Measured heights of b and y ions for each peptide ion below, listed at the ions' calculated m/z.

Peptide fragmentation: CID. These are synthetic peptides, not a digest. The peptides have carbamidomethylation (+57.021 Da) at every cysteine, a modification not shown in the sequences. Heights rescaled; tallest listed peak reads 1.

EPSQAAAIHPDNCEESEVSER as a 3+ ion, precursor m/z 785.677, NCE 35
304.162|0.015 (y2),
310.156|0.005 (y5^2+),
314.135|0.011 (b3),
353.672|0.006 (y6^2+),
391.194|0.143 (y3),
418.193|0.001 (y7^2+),
442.193|0.005 (b4),
453.227|0.004 (b9^2+),
490.262|0.161 (y4),
513.230|0.012 (b5),
559.267|0.005 (b11^2+),
562.730|0.037 (y9^2+),
584.267|0.007 (b6),
616.289|0.019 (b12^2+),
619.305|0.099 (y5),
619.751|0.099 (y10^2+),
655.305|0.009 (b7),
677.265|0.023 (y11^2+),
706.337|0.257 (y6),
725.791|0.488 (y12^2+),
760.825|0.016 (b14^2+),
768.389|0.160 (b8),
794.321|0.757 (y13^2+),
825.347|0.004 (b15^2+),
835.379|0.188 (y7),
850.863|1.000 (y14^2+),
905.448|0.047 (b9),
933.384|0.006 (b17^2+),
964.422|0.108 (y8),
982.918|0.001 (b18^2+),
1021.448|0.079 (y18^2+),
1090.955|0.003 (b20^2+),
1117.527|0.001 (b11),
1124.452|0.037 (y9),
1238.495|0.072 (y10),
1353.522|0.058 (y11),
1450.575|0.081 (y12),
1587.634|0.004 (y13)

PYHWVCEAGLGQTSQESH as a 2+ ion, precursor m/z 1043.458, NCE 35
398.182|0.156 (b3),
493.731|0.019 (y9^2+),
522.241|0.032 (y10^2+),
584.262|0.186 (b4),
587.242|0.385 (y5),
607.277|0.025 (b10^2+),
622.281|0.131 (y12^2+),
683.330|0.889 (b5),
688.290|0.398 (y6),
699.817|0.057 (b12^2+),
751.831|0.030 (y14^2+),
793.856|0.038 (b14^2+),
816.348|0.144 (y7),
843.361|0.313 (b6),
844.870|0.096 (y15^2+),
857.886|0.039 (b15^2+),
873.370|1.000 (y8),
913.400|0.854 (y16^2+),
922.407|0.150 (b16^2+),
972.403|0.501 (b7),
986.454|0.490 (y9),
994.931|0.123 (y17^2+),
1100.462|0.192 (b9),
1114.512|0.631 (y11),
1213.546|0.544 (b10),
1243.555|0.190 (y12),
1270.567|0.175 (b11),
1398.626|0.391 (b12),
1403.586|0.834 (y13),
1502.654|0.886 (y14),
1586.706|0.169 (b14),
1688.733|0.477 (y15),
1714.764|0.153 (b15),
1825.792|0.032 (y16),
1843.807|0.207 (b16)

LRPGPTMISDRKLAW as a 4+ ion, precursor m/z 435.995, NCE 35
135.600|0.003 (b2^2+),
184.126|0.003 (b3^2+),
205.097|0.191 (y1),
212.637|0.020 (b4^2+),
225.143|0.006 (y5^3+),
259.160|0.001 (y4^2+),
261.163|0.141 (b5^2+),
270.192|0.506 (b2),
276.134|0.065 (y2),
311.687|0.356 (b6^2+),
330.191|0.904 (y8^3+),
337.211|0.575 (y5^2+),
367.245|0.031 (b3),
373.871|0.136 (y9^3+),
377.207|0.153 (b7^2+),
389.218|0.008 (y3),
394.724|0.031 (y6^2+),
407.553|0.016 (y10^3+),
408.889|0.015 (b11^3+),
424.267|0.567 (b4),
433.749|0.005 (b8^2+),
438.240|0.170 (y7^2+),
451.587|0.004 (b12^3+),
477.265|0.144 (b9^2+),
489.282|0.034 (b13^3+),
491.262|0.811 (y13^3+),
494.782|1.000 (y8^2+),
512.961|0.911 (b14^3+),
517.313|0.034 (y4),
521.319|0.011 (b5),
534.779|0.015 (b10^2+),
543.296|0.064 (y14^3+),
560.303|0.830 (y9^2+),
610.826|0.384 (y10^2+),
612.830|0.014 (b11^2+),
622.367|0.063 (b6),
659.353|0.031 (y11^2+),
673.414|0.033 (y5),
687.864|0.004 (y12^2+),
733.419|0.001 (b13^2+),
736.390|0.074 (y13^2+),
753.408|0.021 (b7),
788.441|0.003 (y6),
875.473|0.008 (y7),
988.557|0.009 (y8),
1119.598|0.009 (y9)

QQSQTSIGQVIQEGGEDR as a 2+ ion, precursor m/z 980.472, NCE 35
290.146|0.025 (y2),
344.156|0.013 (b3),
419.188|0.018 (y3),
472.215|0.016 (b4),
476.210|0.049 (y4),
533.231|0.272 (y5),
573.263|0.050 (b5),
594.286|0.005 (y11^2+),
660.295|0.015 (b6),
662.274|0.332 (y6),
694.344|0.010 (y13^2+),
744.868|0.009 (y14^2+),
773.379|0.179 (b7),
790.333|0.532 (y7),
808.897|0.012 (y15^2+),
830.400|0.027 (b8),
852.413|0.085 (y16^2+),
903.417|0.503 (y8),
916.443|0.046 (y17^2+),
958.459|0.049 (b9),
1002.485|0.254 (y9),
1057.527|0.069 (b10),
1130.544|0.102 (y10),
1170.611|0.155 (b11),
1187.565|1.000 (y11),
1298.670|0.058 (b12),
1300.649|0.173 (y12),
1387.681|0.214 (y13),
1427.713|0.064 (b13),
1484.734|0.018 (b14),
1488.729|0.104 (y14),
1541.755|0.005 (b15),
1616.787|0.020 (y15),
1670.798|0.021 (b16),
1703.819|0.074 (y16),
1785.825|0.024 (b17)

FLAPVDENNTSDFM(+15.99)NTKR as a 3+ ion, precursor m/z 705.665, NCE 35
261.160|0.098 (b2),
303.214|0.001 (y2),
332.197|0.082 (b3),
333.174|0.013 (y5^2+),
404.262|0.001 (y3),
406.708|0.007 (y6^2+),
429.250|0.004 (b4),
464.221|0.001 (y7^2+),
507.737|0.002 (y8^2+),
518.305|0.003 (y4),
528.318|0.006 (b5),
558.261|0.003 (y9^2+),
615.283|0.005 (y10^2+),
643.345|0.004 (b6),
665.340|0.003 (y5),
672.304|0.007 (y11^2+),
736.825|0.020 (y12^2+),
772.388|0.003 (b7),
794.339|0.044 (y13^2+),
812.408|0.009 (y6),
843.873|0.026 (y14^2+),
886.430|0.001 (b8),
892.399|1.000 (y15^2+),
927.918|0.724 (y16^2+),
984.460|0.022 (y17^2+),
1000.473|0.002 (b9),
1014.467|0.001 (y8),
1101.521|0.001 (b10),
1188.553|0.001 (b11),
1229.558|0.001 (y10),
1303.580|0.002 (b12),
1343.601|0.001 (y11)

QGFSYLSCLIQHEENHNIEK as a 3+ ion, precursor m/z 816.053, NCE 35
252.145|0.005 (y4^2+),
276.155|0.020 (y2),
333.156|0.042 (b3),
377.696|0.015 (y6^2+),
389.239|0.019 (y3),
420.188|0.012 (b4),
503.282|0.096 (y4),
506.738|0.041 (y8^2+),
575.268|0.094 (y9^2+),
583.251|0.015 (b5),
639.297|0.090 (y10^2+),
640.341|0.040 (y5),
695.839|0.186 (y11^2+),
696.335|0.186 (b6),
717.845|0.054 (b12^2+),
752.381|0.195 (y12^2+),
754.384|0.182 (y6),
782.367|0.035 (b13^2+),
832.396|0.160 (y13^2+),
875.912|1.000 (y14^2+),
883.427|0.052 (y7),
903.909|0.022 (b15^2+),
932.455|0.912 (y15^2+),
943.398|0.021 (b8),
972.439|0.018 (b16^2+),
1012.469|0.093 (y8),
1013.986|0.414 (y16^2+),
1029.460|0.035 (b17^2+),
1056.482|0.026 (b9),
1057.502|0.387 (y17^2+),
1086.002|0.045 (b18^2+),
1131.036|0.428 (y18^2+),
1149.528|0.085 (y9),
1150.524|0.120 (b19^2+),
1159.547|0.072 (y19^2+),
1169.566|0.013 (b10),
1277.587|0.034 (y10),
1297.625|0.017 (b11),
1390.671|0.006 (y11),
1434.683|0.002 (b12),
1503.755|0.004 (y12)

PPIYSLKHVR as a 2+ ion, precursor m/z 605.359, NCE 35
175.119|0.016 (y1),
195.113|0.007 (b2),
274.187|0.022 (y2),
308.197|0.048 (b3),
370.232|0.019 (y6^2+),
400.239|0.001 (b7^2+),
411.246|0.142 (y3),
451.764|0.083 (y7^2+),
471.260|0.060 (b4),
508.306|0.097 (y8^2+),
518.303|0.022 (b9^2+),
539.341|0.127 (y4),
556.832|1.000 (y9^2+),
558.292|0.047 (b5),
652.425|0.058 (y5),
671.376|0.029 (b6),
739.457|0.174 (y6),
799.471|0.089 (b7),
902.521|0.239 (y7),
936.530|0.012 (b8),
1015.605|0.097 (y8),
1035.599|0.062 (b9),
1112.657|0.074 (y9)

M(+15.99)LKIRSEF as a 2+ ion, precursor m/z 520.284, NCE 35
166.086|0.055 (y1),
261.127|0.167 (b2),
295.129|0.007 (y2),
326.177|0.025 (y5^2+),
329.707|0.032 (b5^2+),
373.223|0.074 (b6^2+),
382.161|0.058 (y3),
389.222|0.053 (b3),
390.224|0.295 (y6^2+),
437.744|0.802 (b7^2+),
446.766|0.789 (y7^2+),
502.306|0.152 (b4),
538.262|0.327 (y4),
651.346|1.000 (y5),
658.407|0.043 (b5),
745.439|0.027 (b6),
779.441|0.704 (y6),
874.482|0.053 (b7),
892.525|0.070 (y7)

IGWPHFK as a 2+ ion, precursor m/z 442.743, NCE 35
147.113|0.025 (y1),
171.113|0.078 (b2),
264.650|0.001 (y4^2+),
294.181|0.114 (y2),
296.156|0.002 (b5^2+),
357.690|0.649 (y5^2+),
369.690|0.003 (b6^2+),
386.200|0.222 (y6^2+),
431.240|0.060 (y3),
454.245|0.009 (b4),
528.293|1.000 (y4),
591.304|0.112 (b5),
714.372|0.308 (y5),
738.372|0.105 (b6),
771.394|0.543 (y6)

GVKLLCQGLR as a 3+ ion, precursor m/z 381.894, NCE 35
143.100|0.001 (b3^2+),
144.605|0.001 (y2^2+),
157.097|0.161 (b2),
173.116|0.027 (y3^2+),
175.119|0.022 (y1),
199.642|0.003 (b4^2+),
237.145|0.039 (y4^2+),
256.184|0.015 (b5^2+),
285.192|0.016 (b3),
288.203|0.043 (y2),
317.160|0.209 (y5^2+),
336.199|0.239 (b6^2+),
345.224|0.363 (y3),
373.703|0.037 (y6^2+),
398.276|0.025 (b4),
400.228|0.164 (b7^2+),
428.739|0.043 (b8^2+),
430.245|0.071 (y7^2+),
473.283|0.595 (y4),
494.292|1.000 (y8^2+),
511.360|0.149 (b5),
633.314|0.022 (y5),
671.391|0.044 (b6),
746.398|0.001 (y6),
799.449|0.001 (b7),
856.471|0.001 (b8),
859.482|0.002 (y7)